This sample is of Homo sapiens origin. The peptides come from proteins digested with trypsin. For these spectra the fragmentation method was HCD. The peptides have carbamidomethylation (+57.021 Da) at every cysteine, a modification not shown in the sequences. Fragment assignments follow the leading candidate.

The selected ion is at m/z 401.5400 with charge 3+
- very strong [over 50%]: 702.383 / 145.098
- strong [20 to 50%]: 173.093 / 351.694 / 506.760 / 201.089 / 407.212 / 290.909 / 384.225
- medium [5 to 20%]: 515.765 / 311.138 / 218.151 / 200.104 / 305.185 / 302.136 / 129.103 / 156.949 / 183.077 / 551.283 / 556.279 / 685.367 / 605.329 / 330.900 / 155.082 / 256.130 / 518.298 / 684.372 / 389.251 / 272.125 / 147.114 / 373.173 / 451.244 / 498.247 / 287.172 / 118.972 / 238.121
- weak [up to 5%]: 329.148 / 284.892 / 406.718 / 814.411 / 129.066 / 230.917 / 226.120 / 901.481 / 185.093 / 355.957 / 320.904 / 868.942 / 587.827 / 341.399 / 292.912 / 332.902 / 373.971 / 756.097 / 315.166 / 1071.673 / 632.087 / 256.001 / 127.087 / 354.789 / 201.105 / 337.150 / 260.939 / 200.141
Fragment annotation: y1+ = 147.114, y3+ = 389.251, y4+ = 518.298, y5+ = 605.329, y6+ = 702.383, y6++ = 351.694, y8+ = 901.481, y8++ = 451.244, y9++ = 515.765, y10++ = 551.283, b2+ = 173.093, b3+ = 302.136, b4+ = 373.173, y1-H2O+ = 129.103, y6-H2O+ = 684.372, y7-H2O++ = 406.718, y7-NH3++ = 407.212, y9-H2O++ = 506.760, b2-H2O+ = 155.082, a2+ = 145.098, int. AE-H2O = 183.077, int. PS = 185.093, int. AQ = 200.104, int. AE = 201.089, int. QP = 226.120, int. AEA = 272.125, int. EAQ-H2O = 311.138, int. EAQ = 329.148, int. PSENK = 556.279
Shortlist:
1. TAEAQPSENKK: 0.99
Chemical formula: C49H83N15O20 | Theoretical neutral mass: 1201.5939 Da | Intensity explained: 71% | Backbone bonds with an ion: 9 of 10 | Protein: Solute carrier organic anion transporter family member 1B1 (SLCO1B1, Q9Y6L6) | Species: Homo sapiens | Residues the ladder does not order: N9-K10